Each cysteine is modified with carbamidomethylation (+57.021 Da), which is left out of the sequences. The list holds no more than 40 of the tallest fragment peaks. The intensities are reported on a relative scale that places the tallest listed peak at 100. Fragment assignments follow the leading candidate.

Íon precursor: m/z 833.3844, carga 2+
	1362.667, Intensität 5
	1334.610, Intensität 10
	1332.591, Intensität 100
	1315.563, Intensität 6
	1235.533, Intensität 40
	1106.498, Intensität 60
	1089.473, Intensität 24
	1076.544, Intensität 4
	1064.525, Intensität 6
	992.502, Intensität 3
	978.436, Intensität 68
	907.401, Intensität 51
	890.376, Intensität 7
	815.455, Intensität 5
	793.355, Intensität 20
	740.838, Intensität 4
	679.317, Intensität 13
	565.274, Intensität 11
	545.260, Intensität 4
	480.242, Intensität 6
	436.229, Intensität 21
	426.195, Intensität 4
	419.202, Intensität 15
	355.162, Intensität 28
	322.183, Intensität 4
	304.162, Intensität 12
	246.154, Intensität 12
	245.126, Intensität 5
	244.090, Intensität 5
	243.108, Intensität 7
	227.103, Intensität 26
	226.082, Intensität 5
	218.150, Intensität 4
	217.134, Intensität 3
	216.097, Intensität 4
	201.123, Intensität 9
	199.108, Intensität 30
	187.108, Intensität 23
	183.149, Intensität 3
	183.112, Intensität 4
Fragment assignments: 246.154 y2 +AR, 436.229 y3 +W[+3.9949], 565.274 y4 +E, 679.317 y5 +N, 793.355 y6 +N, 907.401 y7 +N, 978.436 y8 +A, 1106.498 y9 +Q, 1235.533 y10 +E, 1332.591 y11 +P, 187.108 b2 +SV, 419.202 y3-NH3, 890.376 y7-NH3, 1089.473 y9-NH3, 1315.563 y11-NH3, 199.108 PE-CO internal, 216.097 NE-CO internal, 217.134 FP-CO internal, 226.082 NE-H2O internal, 227.103 PE internal, 244.090 NE internal, 245.126 FP internal, 355.162 PEQ internal, 426.195 PEQA internal
Match: SVFPEQANNNEW[+3.9949]AR
ID confidence: good, 90%
Theoretical neutral mass: 1664.7543 Da
Protein: 26S proteasome non-ATPase regulatory subunit 3 (PSMD3, O43242)
Position in protein: 274-287
Species: Homo sapiens

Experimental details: This sample is of Homo sapiens origin. Digestion was done with trypsin. Instrument = Q Exactive. Fragments with a clear isotope pattern were recalculated as singly charged ions.